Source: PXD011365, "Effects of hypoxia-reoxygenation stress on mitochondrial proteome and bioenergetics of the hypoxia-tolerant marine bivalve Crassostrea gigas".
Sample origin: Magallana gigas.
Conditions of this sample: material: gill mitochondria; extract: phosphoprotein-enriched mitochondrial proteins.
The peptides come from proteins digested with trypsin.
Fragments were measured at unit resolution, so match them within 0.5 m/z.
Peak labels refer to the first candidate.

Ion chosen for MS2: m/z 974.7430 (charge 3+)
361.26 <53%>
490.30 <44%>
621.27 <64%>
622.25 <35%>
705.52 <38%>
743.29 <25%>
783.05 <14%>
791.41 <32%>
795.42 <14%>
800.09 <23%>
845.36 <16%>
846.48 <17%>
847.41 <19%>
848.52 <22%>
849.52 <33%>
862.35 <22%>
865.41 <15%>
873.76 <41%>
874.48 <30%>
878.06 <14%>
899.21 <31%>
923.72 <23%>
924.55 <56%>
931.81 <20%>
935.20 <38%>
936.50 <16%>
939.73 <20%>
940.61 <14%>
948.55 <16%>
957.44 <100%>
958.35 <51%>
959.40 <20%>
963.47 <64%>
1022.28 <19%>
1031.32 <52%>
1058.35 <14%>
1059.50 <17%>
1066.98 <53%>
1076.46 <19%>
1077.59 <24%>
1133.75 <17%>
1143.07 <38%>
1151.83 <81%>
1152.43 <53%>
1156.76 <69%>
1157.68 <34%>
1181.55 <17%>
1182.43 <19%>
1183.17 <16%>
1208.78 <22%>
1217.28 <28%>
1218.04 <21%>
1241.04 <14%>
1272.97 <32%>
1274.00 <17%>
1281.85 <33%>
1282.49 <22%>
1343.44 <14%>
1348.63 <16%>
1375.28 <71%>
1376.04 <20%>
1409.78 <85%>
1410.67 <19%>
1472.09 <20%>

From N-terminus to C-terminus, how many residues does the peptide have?
The peptide is 24 residues long.

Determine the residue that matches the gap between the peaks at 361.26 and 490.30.
Gap 129.04: glutamate (E), residue mass 129.04.

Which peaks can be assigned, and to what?
ion	m/z
y2 +WR	361.26
y3 +E	490.30
y4 +M	621.27
y6 +NL	848.52
y7 +S	935.20
y9 +DM	1181.55
y12^2+ +QEC[Carbamidomethyl]	800.09
y13^2+ +F	873.76
y16^2+ +LTT	1031.32
y19^2+ +C[Carbamidomethyl]AA	1182.43
b8	862.35
b10 +LT	1076.46
b20^2+	1151.83
b21^2+ +M	1217.28
b22^2+ +E	1281.85
b8-NH3	845.36
b9-H2O	957.44
b10-NH3	1059.50
b7 or b14^2+	791.41
b9-H2O M+1	958.35

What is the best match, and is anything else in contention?
ESQNTC[Carbamidomethyl]AALTTFQEC[Carbamidomethyl]DMSNLMEWR, very strong

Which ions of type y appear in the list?
y2, y3, y4, y6, y7, y9, y12, y13, y16 and y19.

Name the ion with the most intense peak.
m/z 957.44 is identified as b9-H2O, representing the first 9 residues (ESQNTCAAL), charge 1+ after loss of water.

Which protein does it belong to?
Dihydrolipoyllysine-residue succinyltransferase component of 2-oxoglutarate dehydrogenase complex, mitochondrial (A0A8W8I7C5), residues 281 to 304; the same sequence is also encoded elsewhere (other genes: 5).

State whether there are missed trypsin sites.
No missed sites.